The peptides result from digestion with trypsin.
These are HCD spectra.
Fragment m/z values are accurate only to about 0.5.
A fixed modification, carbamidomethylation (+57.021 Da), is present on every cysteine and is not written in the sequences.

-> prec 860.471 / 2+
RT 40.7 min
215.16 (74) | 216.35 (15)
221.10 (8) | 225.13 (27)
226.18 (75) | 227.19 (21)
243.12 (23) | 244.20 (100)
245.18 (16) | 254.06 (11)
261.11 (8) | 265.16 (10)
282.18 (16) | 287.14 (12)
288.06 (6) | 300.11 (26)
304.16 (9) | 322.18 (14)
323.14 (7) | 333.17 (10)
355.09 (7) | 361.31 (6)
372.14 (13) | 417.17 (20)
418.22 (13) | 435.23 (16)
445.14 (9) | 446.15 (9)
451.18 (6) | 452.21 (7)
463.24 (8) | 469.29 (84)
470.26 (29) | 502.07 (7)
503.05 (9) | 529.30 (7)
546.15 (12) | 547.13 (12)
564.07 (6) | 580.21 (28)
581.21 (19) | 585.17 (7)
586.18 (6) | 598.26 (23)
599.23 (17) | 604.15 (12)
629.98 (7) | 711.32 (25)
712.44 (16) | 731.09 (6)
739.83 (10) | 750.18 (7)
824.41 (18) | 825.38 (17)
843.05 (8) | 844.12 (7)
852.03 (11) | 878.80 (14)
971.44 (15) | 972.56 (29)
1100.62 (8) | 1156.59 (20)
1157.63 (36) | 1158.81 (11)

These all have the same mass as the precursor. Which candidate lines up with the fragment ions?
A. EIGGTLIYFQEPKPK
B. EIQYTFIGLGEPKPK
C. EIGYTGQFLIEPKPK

C = EIGYTGQFLIEPKPK. b and y ions matched: 8 for A, 8 for B and 13 for C.

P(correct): 0.99
Peak identities:
mz,ion
244.20,y2
469.29,y4
226.18,y2-18
215.16,a2
470.26,y4 iso1
225.13,b2-18
300.11,b3
711.32,y6
598.26,y5
243.12,b2
1156.59,y10
824.41,y7
282.18,b3-18
435.23,a4
971.44,y8
372.14,y3
546.15,b5-18
445.14,b4-18
463.24,b4
355.09,y3-17
452.21,y4-17
451.18,y4-18
564.07,b5